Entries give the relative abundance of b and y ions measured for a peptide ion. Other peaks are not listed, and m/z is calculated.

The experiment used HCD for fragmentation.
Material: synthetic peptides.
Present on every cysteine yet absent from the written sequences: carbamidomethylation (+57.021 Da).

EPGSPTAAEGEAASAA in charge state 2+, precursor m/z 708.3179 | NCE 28
161.092: 44 "y2" | 248.124: 33 "y3" | 319.161: 6 "y4" | 371.156: 6 "b4" | 569.257: 5 "b6" |
576.262: 5 "y7" | 640.294: 11 "b7" | 711.331: 25 "b8" | 840.373: 35 "b9" | 897.395: 23 "b10" |
1026.438: 100 "b11" | 1097.475: 43 "b12" | 1132.512: 4 "y13" | 1168.512: 31 "b13" | 1255.544: 8 "b14"

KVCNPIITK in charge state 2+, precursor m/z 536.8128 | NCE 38
147.113: 58 "y1" | 228.171: 9 "b2" | 248.160: 100 "y2" | 251.626: 2 "b4++" | 300.152: 7 "b5++" |
361.245: 36 "y3" | 388.201: 9 "b3" | 474.329: 4 "y4" | 502.244: 96 "b4" | 571.381: 44 "y5" |
599.297: 22 "b5" | 685.424: 13 "y6" | 712.381: 47 "b6" | 825.465: 16 "b7" | 845.455: 36 "y7" |
926.513: 4 "b8" | 944.523: 20 "y8"

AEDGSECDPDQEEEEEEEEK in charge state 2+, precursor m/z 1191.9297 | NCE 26
276.155: 8 "y2" | 405.198: 10 "y3" | 534.241: 26 "y4" | 663.283: 13 "y5" | 749.241: 9 "b7" |
792.326: 10 "y6" | 864.268: 62 "b8" | 921.368: 10 "y7" | 962.350: 9 "y15++" | 1005.866: 8 "y16++" |
1034.376: 19 "y17++" | 1050.411: 23 "y8" | 1091.890: 10 "y18++" | 1179.453: 20 "y9" | 1307.512: 13 "y10" |
1519.592: 100 "y12" | 1634.619: 29 "y13" | 1794.649: 23 "y14"

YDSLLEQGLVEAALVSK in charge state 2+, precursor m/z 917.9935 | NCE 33
147.113: 11 "y1" | 234.145: 56 "y2" | 279.098: 68 "b2" | 333.213: 35 "y3" | 366.130: 100 "b3" |
446.297: 35 "y4" | 479.214: 29 "b4" | 517.334: 30 "y5" | 588.372: 34 "y6" | 592.298: 13 "b5" |
717.414: 46 "y7" | 721.340: 9 "b6" | 816.483: 45 "y8" | 849.399: 4 "b7" | 906.420: 7 "b8" |
929.567: 21 "y9" | 986.588: 97 "y10" | 1019.504: 6 "b9" | 1114.647: 56 "y11" | 1118.573: 4 "b10" |
1243.689: 78 "y12" | 1356.773: 45 "y13" | 1469.857: 4 "y14" | 1556.889: 4 "y15"

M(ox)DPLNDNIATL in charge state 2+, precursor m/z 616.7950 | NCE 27
132.102: 34 "y1" | 233.150: 100 "y2" | 263.070: 38 "b2" | 304.187: 9 "y3" | 360.122: 6 "b3" |
473.206: 12 "b4" | 702.276: 10 "b6" | 816.319: 56 "b7" | 929.403: 32 "b8" | 1000.440: 23 "b9"

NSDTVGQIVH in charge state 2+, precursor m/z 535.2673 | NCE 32
156.077: 74 "y1" | 202.082: 49 "b2" | 255.145: 47 "y2" | 317.109: 16 "b3" | 368.229: 19 "y3" |
418.157: 17 "b4" | 496.288: 5 "y4" | 553.309: 100 "y5" | 574.247: 2 "b6" | 652.378: 36 "y6" |
702.305: 2 "b7" | 753.425: 34 "y7" | 868.452: 33 "y8" | 955.484: 7 "y9"

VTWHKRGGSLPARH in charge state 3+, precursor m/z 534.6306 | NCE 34
156.077: 17 "y1" | 201.123: 14 "b2" | 240.638: 10 "y4++" | 383.215: 2 "y3" | 404.732: 2 "b6++" |
461.754: 6 "b8++" | 475.768: 11 "y9++" | 480.268: 33 "y4" | 505.270: 6 "b9++" | 539.815: 85 "y10++" |
561.812: 5 "b10++" | 593.352: 3 "y5" | 608.344: 100 "y11++" | 680.384: 2 "y6" | 701.384: 94 "y12++" |
723.907: 3 "b13++" | 737.405: 1 "y7" | 751.908: 52 "y13++" | 794.427: 6 "y8" | 922.501: 2 "b8" |
1122.617: 2 "b10"

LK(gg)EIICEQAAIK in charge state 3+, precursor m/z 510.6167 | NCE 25
147.113: 26 "y1" | 260.197: 8 "y2" | 331.234: 7 "y3" | 356.229: 16 "b2" | 402.271: 14 "y4" |
410.205: 45 "y7++" | 436.239: 3 "b6++" | 466.747: 5 "y8++" | 485.272: 16 "b3" | 530.330: 24 "y5" |
598.356: 100 "b4" | 600.308: 3 "b9++" | 635.827: 5 "b10++" | 659.372: 65 "y6" | 708.879: 7 "y11++" |
711.440: 55 "b5" | 819.403: 97 "y7" | 871.471: 8 "b6" | 932.487: 5 "y8" | 1000.513: 3 "b7"